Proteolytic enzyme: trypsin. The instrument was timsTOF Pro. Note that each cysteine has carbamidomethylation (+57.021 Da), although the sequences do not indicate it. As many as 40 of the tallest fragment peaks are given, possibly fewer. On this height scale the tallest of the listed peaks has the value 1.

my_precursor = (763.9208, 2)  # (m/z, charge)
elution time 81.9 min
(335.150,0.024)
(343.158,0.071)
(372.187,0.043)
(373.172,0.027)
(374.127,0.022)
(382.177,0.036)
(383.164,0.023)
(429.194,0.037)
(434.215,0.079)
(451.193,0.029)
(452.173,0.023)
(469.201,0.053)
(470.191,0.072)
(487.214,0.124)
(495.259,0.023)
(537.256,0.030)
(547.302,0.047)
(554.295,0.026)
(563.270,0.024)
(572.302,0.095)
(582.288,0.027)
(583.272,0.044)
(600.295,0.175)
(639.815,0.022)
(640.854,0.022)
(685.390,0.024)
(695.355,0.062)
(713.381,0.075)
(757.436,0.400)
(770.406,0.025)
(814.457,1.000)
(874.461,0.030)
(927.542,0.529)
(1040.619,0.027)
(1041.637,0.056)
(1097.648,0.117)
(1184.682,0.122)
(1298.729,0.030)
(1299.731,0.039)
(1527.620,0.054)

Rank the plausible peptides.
{"DINSGLIGPLLVCR": "very high, 99%"}

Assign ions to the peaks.
335.150	y2
343.158	b3
372.187	INSG internal
434.215	y3
469.201	b5-18
470.191	b5-17
487.214	b5
547.302	y4
572.302	a6
582.288	b6-18
583.272	b6-17
600.295	b6
640.854	y12-18^2
685.390	a7
713.381	b7
757.436	y6
770.406	b8
814.457	y7
927.542	y8
1040.619	y9
1097.648	y10
1184.682	y11
1298.729	y12
1299.731	y12 13C

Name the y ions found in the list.
y2, y3, y4, y6, y7, y8, y9, y10, y11 and y12.

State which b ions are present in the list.
b3, b5, b6, b7 and b8.